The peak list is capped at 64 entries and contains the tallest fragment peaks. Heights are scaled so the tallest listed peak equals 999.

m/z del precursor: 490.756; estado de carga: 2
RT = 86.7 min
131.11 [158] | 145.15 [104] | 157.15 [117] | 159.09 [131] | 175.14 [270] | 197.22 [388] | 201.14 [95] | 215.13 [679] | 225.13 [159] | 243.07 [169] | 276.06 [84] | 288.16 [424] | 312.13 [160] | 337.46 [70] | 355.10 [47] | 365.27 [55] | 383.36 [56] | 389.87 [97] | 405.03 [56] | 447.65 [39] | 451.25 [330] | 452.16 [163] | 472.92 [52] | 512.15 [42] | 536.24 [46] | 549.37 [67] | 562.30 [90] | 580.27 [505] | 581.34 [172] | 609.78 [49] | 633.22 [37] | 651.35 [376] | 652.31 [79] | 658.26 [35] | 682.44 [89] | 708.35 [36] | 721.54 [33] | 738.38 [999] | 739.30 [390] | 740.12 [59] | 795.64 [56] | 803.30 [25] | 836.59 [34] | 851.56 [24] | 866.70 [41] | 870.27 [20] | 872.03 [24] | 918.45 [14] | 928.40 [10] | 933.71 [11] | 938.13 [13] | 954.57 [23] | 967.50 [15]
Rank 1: ELSAEYLR [99%]
Mods: none | Molecular formula: C43H69N11O15 | Calculated monoisotopic mass: 979.4975 Da | Intensity explained: 68% | Cleavages seen: 7 of 7 | Species: Homo sapiens | Stretches of unproven order: none
Annotation:
- 175.14: y1+
- 288.16: y2+
- 451.25: y3+
- 580.27: y4+
- 651.35: y5+
- 738.38: y6+
- 851.56: y7+
- 243.07: b2+
- 157.15: y1-H2O+
- 562.30: y4-H2O+
- 225.13: b2-H2O+
- 312.13: b3-H2O+
- 512.15: b5-H2O+
- 215.13: a2+
- 581.34: y4+ isotope
- 652.31: y5+ isotope
- 739.30: y6+ isotope

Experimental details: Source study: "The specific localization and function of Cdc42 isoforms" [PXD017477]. Taxonomy: Homo sapiens. Conditions of this sample: strain: HEK; material: cell lysate; extract: GFP-Trap immunoprecipitation, on-bead trypsin/LysC digest; time: 2 days after transfection. Digestion protease: trypsin. The instrument in this experiment was Orbitrap Fusion; ions were fragmented by HCD. Fragments were measured at unit resolution, so match them within 0.5 m/z.